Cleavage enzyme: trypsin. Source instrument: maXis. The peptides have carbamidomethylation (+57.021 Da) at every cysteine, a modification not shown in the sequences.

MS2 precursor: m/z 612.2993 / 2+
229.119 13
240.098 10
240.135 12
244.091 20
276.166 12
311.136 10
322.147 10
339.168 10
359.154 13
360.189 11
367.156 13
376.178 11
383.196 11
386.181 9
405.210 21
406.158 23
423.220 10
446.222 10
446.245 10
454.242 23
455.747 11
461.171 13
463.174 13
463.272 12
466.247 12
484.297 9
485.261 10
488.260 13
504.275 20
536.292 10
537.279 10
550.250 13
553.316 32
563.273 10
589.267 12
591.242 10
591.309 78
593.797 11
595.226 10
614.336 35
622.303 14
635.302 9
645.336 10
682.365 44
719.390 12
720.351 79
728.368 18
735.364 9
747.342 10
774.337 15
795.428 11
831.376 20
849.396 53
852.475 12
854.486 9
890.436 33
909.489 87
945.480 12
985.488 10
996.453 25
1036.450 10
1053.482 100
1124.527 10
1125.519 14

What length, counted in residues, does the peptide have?
Its length is 11 residues.

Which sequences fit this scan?
VAGFEESVETR (0.99)

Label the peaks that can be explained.
276.166 y2, 405.210 y3, 406.158 FEE internal, 504.275 y4, 591.309 y5, 720.351 y6, 831.376 y7-H2O, 849.396 y7, 996.453 y8, 1036.450 y9-NH3, 1053.482 y9, 1124.527 y10